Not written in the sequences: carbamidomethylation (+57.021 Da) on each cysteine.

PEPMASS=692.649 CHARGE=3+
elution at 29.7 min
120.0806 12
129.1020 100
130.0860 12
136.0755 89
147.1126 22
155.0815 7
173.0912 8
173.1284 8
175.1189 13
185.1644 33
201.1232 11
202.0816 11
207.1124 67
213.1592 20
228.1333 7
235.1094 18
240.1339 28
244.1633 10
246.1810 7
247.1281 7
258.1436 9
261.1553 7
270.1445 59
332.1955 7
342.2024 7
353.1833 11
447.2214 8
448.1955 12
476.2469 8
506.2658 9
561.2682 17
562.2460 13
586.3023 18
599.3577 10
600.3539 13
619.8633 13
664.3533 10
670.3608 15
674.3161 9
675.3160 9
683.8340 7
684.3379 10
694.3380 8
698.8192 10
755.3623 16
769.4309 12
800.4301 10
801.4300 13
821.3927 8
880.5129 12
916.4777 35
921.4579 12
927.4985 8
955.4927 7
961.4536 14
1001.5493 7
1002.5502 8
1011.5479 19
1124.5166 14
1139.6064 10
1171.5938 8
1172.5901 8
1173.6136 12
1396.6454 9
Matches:
  AYNSMLNSAYGDKVN[+0.9840]DANK: 95%
Formula: C87H134N24O33S | Calculated mass: 2074.9266 Da | Intensity explained: 39% | Backbone bonds with an ion: 10 of 18 | Observed mass: 2074.925 Da | Order taken from the database: A1-Y2, N3-M5, N7-A9, G11-V14
Ion assignments: 129.1020 is y1-H2O, 136.0755 is immonium Y, 207.1124 is a2, 147.1126 is y1, 235.1094 is b2, 755.3623 is y14^2+, 961.4536 is y9, 1124.5166 is y10, 562.2460 is y5, 130.0860 is y1-NH3, 698.8192 is y13^2+, 1396.6454 is y13, 447.2214 is y4, 332.1955 is y3, 261.1553 is y2

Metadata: Enzyme: trypsin. Instrument: Q Exactive HF (fragmentation by HCD).